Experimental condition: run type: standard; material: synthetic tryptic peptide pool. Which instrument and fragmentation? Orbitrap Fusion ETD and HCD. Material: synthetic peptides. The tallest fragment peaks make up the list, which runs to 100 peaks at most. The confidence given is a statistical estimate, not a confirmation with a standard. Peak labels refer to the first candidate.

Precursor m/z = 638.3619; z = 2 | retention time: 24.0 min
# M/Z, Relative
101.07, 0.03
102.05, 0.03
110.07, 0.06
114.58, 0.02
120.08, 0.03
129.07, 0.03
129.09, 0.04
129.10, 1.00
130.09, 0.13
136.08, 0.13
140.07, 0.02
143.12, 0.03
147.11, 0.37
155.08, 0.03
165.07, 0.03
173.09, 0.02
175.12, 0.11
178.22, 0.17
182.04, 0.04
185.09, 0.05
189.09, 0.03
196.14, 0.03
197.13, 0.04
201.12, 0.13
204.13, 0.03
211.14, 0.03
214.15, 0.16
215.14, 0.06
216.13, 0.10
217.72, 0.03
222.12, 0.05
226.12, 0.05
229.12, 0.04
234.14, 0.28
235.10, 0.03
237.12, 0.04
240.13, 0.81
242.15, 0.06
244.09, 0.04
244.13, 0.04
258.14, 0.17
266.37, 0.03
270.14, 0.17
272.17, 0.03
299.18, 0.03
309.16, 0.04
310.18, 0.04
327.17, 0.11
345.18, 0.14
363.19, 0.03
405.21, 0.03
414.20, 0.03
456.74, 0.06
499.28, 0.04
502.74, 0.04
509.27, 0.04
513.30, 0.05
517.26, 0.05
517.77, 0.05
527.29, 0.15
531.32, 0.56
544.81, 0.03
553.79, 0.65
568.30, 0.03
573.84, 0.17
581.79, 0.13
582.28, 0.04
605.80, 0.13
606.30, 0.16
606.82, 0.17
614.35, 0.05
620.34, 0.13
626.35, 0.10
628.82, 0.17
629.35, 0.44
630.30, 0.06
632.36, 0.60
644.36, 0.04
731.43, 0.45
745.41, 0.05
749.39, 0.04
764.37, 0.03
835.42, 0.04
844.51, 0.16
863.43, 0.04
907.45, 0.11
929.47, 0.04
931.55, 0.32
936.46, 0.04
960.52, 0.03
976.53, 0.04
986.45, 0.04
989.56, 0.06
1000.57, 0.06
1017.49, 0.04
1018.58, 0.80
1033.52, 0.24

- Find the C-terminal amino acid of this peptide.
  The residue is lysine (K).

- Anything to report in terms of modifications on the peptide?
  Modifications to report: none.

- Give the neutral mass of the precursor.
  From (m/z − 1.00728) × 2 we get 1274.709 Da.

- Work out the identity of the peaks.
  147.11 -> y1+ | 234.14 -> y2+ | 531.32 -> y5+ | 632.36 -> y6+ | 731.43 -> y7+ | 844.51 -> y8+ | 931.55 -> y9+ | 1018.58 -> y10+ | 573.84 -> y11++ | 258.14 -> b2+ | 345.18 -> b3+ | 644.36 -> b6+ | 745.41 -> b7+ | 129.10 -> y1-H2O+ | 130.09 -> y1-NH3+ | 216.13 -> y2-H2O+ | 513.30 -> y5-H2O+ | 614.35 -> y6-H2O+ | 1000.57 -> y10-H2O+ | 240.13 -> b2-H2O+ | 327.17 -> b3-H2O+ | 414.20 -> b4-H2O+ | 527.29 -> b5-H2O+ | 626.35 -> b6-H2O+ | 456.74 -> b9-NH3++ | 102.05 -> a1+ | 629.35 -> p-H2O++ | 185.09 -> int(PS) | 201.12 -> int(SL)

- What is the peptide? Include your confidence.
  EKSSLVTPSISK
Confidence in the match: near certain

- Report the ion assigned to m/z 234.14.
  Ion: y2+. m/z: 234.14. Corresponds to the last 2 residues (SK), charge 1+.

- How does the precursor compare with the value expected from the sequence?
  Calculation gives m/z 638.3614, hence an error of +0.8 ppm.

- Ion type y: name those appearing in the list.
  y1, y2, y5, y6, y7, y8, y9, y10 and y11.

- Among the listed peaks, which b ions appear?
  b2, b3, b6 and b7.